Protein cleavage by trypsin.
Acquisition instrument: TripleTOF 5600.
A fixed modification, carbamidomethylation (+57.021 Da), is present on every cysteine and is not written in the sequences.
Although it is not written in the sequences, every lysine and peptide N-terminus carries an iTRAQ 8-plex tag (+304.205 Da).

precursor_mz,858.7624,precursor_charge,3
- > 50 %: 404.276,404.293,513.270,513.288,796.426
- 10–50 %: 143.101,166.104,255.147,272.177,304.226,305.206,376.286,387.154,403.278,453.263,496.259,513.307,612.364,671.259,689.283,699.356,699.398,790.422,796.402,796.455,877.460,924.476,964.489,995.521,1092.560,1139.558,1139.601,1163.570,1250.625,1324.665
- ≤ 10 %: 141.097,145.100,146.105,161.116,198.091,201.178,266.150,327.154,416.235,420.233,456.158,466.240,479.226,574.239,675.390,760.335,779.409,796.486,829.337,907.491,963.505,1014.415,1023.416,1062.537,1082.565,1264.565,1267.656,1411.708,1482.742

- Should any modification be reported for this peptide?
  No modification to report.

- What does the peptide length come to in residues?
  Number of residues: 24.

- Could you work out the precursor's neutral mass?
  The calculation (m/z − 1.00728) × 3 returns 2573.265 Da.

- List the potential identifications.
  VPSSDSSQASGQGSAQPSVPGSPR
Certainty: 99%

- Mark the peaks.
  b1 at 404.276, y8 at 796.426, y5 at 513.270, y10 at 995.521, y12 at 1139.601, y9 at 924.476, b9 at 1163.570, int(PSSD) at 387.154, y5-NH3 at 496.259, b8 at 1092.560, b5 at 790.422, a1 at 376.286, y14 at 1324.665, y2-NH3 at 255.147, b10 at 1250.625, b6 at 877.460, b7 at 964.489, y11 at 1082.565, b4 at 675.390, y15 at 1411.708, y8-NH3 at 779.409, y13 at 1267.656, y16 at 1482.742

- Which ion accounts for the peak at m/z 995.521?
  The peak at m/z 995.521 is y10: the last 10 residues (AQPSVPGSPR), charge 1+.

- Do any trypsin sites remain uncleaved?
  None were missed.

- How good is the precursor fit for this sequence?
  Compared with the calculated m/z (858.7614), the error amounts to +1.1 ppm.

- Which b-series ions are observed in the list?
  b1, b4, b5, b6, b7, b8, b9 and b10.